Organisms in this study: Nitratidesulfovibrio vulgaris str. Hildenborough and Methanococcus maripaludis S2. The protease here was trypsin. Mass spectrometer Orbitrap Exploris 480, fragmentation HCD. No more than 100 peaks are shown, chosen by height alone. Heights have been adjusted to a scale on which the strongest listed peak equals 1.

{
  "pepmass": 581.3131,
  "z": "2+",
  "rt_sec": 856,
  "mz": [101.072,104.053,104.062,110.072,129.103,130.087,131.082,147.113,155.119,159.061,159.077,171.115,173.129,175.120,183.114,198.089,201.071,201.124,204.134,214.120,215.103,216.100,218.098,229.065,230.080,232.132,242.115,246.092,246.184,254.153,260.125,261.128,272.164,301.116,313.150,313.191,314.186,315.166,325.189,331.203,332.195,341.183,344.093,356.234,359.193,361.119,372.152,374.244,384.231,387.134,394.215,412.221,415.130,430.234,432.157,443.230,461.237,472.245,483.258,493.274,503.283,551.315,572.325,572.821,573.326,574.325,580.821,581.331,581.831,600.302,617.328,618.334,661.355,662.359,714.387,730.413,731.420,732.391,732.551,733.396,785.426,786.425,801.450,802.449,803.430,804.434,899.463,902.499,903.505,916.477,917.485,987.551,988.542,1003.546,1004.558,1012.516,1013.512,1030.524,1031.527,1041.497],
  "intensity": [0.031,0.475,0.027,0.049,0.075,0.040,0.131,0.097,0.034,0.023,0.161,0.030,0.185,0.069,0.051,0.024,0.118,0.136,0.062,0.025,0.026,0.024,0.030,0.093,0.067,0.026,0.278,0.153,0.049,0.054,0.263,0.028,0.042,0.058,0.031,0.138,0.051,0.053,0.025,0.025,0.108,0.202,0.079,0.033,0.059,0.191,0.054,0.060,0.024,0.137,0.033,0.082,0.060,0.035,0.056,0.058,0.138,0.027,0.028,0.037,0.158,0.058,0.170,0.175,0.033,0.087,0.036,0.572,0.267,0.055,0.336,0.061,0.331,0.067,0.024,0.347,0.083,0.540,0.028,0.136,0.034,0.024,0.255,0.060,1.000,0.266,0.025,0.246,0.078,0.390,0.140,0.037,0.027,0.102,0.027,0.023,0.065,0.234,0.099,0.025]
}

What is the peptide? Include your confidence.
SATVAASIEQGK (confidence 99%)

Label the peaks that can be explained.
Imm-Q (101.072), y1-H2O (129.103), y1-NH3 (130.087), a2 (131.082), y1 (147.113), b2 (159.077), int. VA (171.115), int. TV-CO (173.129), int. TV-H2O (183.114), int. TV (201.124), y2 (204.134), a3 (232.132), b3-H2O (242.115), int. ATV-H2O (254.153), b3 (260.125), b3 M+1 (261.128), int. ATV (272.164), y3-H2O (314.186), y3-NH3 (315.166), y3 (332.195), b4-H2O (341.183), b4 (359.193), b5-H2O (412.221), b5 (430.234), y4-H2O (443.230), y4 (461.237), b6-H2O (483.258), y10-H2O++ (493.274), y5 (574.325), y6 (661.355), y6 M+1 (662.359), y7-H2O (714.387), y7 (732.391), y7 M+1 (733.396), y8-H2O (785.426), y8-H2O M+1 (786.425), y8 (803.430), y8 M+1 (804.434), y9 (902.499), y9 M+1 (903.505), y10 (1003.546), y10 M+1 (1004.558)
Likely also present: MNDALNEQVK, 2+, precursor 581.29. Ions: b2 (246.092), y2 (246.184), b3 (361.119), y3 (374.244), b4 (432.157), y4 (503.283), y5 (617.328), y6 (730.413), y7 (801.450), y8 (916.477), y9 (1030.524)